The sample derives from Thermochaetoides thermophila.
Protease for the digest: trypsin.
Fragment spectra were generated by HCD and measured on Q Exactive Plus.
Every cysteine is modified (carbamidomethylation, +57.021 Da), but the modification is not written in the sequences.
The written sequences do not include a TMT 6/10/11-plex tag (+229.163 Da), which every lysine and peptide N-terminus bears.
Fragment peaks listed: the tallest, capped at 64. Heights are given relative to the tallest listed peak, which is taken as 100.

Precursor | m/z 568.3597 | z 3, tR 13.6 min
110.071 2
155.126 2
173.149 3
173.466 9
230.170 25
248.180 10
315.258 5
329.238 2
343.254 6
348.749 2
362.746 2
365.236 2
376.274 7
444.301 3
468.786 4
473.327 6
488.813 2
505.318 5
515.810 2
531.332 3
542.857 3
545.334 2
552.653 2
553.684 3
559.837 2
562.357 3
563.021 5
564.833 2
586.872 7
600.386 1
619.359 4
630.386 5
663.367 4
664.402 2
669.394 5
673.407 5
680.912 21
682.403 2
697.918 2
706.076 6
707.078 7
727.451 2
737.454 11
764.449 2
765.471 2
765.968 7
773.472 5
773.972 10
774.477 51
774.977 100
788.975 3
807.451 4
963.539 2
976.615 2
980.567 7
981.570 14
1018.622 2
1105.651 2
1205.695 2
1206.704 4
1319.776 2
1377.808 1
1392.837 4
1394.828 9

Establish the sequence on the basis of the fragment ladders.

Precursor m/z 568.3597, charge 3+, neutral mass 1702.057 Da.

y series, C-terminal end first, starting from the mass of water plus a proton (19.018):
y1 376.274: +357.256 = K(+229.16)
y2 505.318: +129.044 = E
y3 619.359: +114.041 = N
y4 976.615: +357.256 = K(+229.16)
Intact peptide (MH+) less the final y ion: 726.45 = an unresolved gap

The b-ion series, read from the N-terminus, with a start of 1.007 (one proton):
b1 343.254: +342.247 = L/I with the terminal +229.16
b2 444.301: +101.047 = T
b3 531.332: +87.031 = S
b5 727.451: +196.119 = a gap consistent with P + V

Putting the steps together: LTS<196.119>KNEK. This is not a full sequence. Each L may be isoleucine.

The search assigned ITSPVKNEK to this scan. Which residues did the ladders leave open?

196.119 Da is PV, whose residues add up to 196.121.
The peptide's calculated mass is 1702.060 Da.

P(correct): 99%
Annotation: 230.17 = whole tag, 315.26 = a_1, 343.25 = b_1, 376.27 = y_1, 444.30 = b_2, 488.81 = y_4++, 505.32 = y_2, 531.33 = b_3, 542.86 = b_6++, 562.36 = parent-H2O+++, 586.87 = y_6++, 619.36 = y_3, 630.39 = y_7++, 664.40 = b_8++, 680.91 = y_8++, 727.45 = b_5, 976.62 = y_4